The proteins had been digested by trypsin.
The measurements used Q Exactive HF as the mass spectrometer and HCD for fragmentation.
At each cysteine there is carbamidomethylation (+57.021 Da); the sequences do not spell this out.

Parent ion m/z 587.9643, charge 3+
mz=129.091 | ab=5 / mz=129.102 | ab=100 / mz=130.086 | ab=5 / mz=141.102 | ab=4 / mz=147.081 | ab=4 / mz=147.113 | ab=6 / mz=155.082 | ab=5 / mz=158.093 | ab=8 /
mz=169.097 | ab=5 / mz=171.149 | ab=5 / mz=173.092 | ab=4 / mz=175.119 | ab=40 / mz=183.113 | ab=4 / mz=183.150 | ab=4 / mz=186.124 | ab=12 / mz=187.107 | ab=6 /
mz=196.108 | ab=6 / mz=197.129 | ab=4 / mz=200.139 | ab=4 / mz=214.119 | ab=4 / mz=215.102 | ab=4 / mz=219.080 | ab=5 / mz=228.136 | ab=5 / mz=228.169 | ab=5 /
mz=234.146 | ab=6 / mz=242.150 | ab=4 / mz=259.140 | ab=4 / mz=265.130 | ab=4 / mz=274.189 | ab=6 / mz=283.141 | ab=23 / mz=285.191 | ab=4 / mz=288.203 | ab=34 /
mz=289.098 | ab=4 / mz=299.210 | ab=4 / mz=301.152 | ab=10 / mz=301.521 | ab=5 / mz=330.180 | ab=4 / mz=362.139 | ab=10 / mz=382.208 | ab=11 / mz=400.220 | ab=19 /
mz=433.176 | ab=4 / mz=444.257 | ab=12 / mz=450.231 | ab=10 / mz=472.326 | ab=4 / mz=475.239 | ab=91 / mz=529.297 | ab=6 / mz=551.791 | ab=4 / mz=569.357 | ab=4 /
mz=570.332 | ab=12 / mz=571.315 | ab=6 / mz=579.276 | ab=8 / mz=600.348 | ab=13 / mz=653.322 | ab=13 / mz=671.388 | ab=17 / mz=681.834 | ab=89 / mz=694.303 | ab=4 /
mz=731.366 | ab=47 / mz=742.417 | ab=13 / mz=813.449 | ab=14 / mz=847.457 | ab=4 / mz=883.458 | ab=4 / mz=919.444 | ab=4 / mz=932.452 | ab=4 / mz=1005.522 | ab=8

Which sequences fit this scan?
DGKVGGIADVRDETSSR (confidence 99%)

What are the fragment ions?
y1-NH3 = 158.093, y1 = 175.119, int. GK = 186.124, int. VGG = 214.119, int. GGI = 228.136, int. KV = 228.169, int. GIA = 242.150, b3-H2O = 283.141, int. GKV = 285.191, b3 = 301.152, b4-H2O = 382.208, b4 = 400.220, y4 = 450.231, y8^2 = 475.239, y5 = 579.276, y12^2 = 653.322, y13^2 = 681.834, y6 = 694.303, y14^2 = 731.366, y8-NH3 = 932.452
Likely also present: DVM(ox)AAAGVPTAR, 2+, precursor 587.80. Ions: b2 = 215.102, b3 = 362.139, b4 = 433.176, y4 = 444.257, y6 = 600.348, y7 = 671.388, y8 = 742.417